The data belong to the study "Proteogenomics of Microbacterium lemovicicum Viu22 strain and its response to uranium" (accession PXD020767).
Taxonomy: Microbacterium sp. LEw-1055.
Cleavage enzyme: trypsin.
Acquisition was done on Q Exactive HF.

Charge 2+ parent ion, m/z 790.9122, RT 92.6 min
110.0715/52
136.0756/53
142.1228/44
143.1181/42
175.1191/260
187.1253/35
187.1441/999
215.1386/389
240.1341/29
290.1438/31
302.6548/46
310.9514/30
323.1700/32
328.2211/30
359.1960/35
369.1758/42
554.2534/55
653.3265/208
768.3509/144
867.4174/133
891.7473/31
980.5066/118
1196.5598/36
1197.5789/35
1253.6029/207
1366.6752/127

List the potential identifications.
  TILGSELVDVTYDR	confident, 99%

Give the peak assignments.
y1 +R at 175.1191 | y2 +D at 290.1438 | y4 +TY at 554.2534 | y5 +V at 653.3265 | y6 +D at 768.3509 | y7 +V at 867.4174 | y8 +L at 980.5066 | y10 +SE at 1196.5598 | y11 +G at 1253.6029 | y12 +L at 1366.6752 | b2 +TI at 215.1386 | b3 +L at 328.2211 | a2 at 187.1441 | immonium Y at 136.0756

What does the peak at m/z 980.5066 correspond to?
m/z 980.5066 corresponds to y8, i.e. the last 8 residues (LVDVTYDR), charge 1+.

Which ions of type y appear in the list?
y1, y2, y4, y5, y6, y7, y8, y10, y11 and y12.

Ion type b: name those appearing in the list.
b2 and b3.

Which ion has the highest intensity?
That's a2 at m/z 187.1441, in other words the first 2 residues (TI), charge 1+, minus CO.